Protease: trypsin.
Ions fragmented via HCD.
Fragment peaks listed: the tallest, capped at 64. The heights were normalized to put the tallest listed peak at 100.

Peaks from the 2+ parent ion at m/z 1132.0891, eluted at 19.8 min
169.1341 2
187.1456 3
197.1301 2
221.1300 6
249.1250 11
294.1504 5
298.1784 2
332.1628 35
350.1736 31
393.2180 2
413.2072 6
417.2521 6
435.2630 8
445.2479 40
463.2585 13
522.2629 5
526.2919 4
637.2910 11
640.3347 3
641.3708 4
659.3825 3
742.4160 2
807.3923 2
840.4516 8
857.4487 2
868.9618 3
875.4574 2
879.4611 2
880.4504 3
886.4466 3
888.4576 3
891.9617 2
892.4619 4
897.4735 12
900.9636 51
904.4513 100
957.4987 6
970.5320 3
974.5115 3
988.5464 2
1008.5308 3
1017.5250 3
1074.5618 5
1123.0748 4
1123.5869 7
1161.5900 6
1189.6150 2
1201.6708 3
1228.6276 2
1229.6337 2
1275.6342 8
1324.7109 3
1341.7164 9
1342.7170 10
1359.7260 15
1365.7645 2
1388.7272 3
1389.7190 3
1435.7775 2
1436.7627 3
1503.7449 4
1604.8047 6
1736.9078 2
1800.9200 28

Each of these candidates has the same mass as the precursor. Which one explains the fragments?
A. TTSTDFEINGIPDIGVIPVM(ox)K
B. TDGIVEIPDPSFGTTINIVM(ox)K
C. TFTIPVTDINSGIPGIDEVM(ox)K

C = TFTIPVTDINSGIPGIDEVM(ox)K.

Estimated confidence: 99%
Ion assignments: int. PV-CO = 169.1341, int. PV = 197.1301, a2 = 221.1300, b2 = 249.1250, y2 = 294.1504, int. PVT = 298.1784, b3-H2O = 332.1628, b3 = 350.1736, y3 = 393.2180, int. PVTD = 413.2072, a4 = 435.2630, b4-H2O = 445.2479, b4 = 463.2585, y4 = 522.2629, int. PVTDI = 526.2919, y5 = 637.2910, int. PVTDIN = 640.3347, b6-H2O = 641.3708, b6 = 659.3825, b7-H2O = 742.4160, y7 = 807.3923, y8-CH4SO = 840.4516, b8-H2O = 857.4487, y17-CH4SO^2+ = 868.9618, b8 = 875.4574, y8-H2O = 886.4466, y17-H2O^2+ = 891.9617, y17-H2O^2+ M+1 = 892.4619, y17^2+ = 900.9636, y8 = 904.4513, y18^2+ = 957.4987, b9-H2O = 970.5320, b9 = 988.5464, y10 = 1074.5618, precursor-H2O^2+ = 1123.0748, y11 = 1161.5900, b11 = 1189.6150, b12-H2O = 1228.6276, b12-H2O M+1 = 1229.6337, y12 = 1275.6342, b13-H2O = 1341.7164, b13-H2O M+1 = 1342.7170, b13 = 1359.7260, y13 = 1388.7272, y13 M+1 = 1389.7190, y14 = 1503.7449, y15 = 1604.8047, y17 = 1800.9200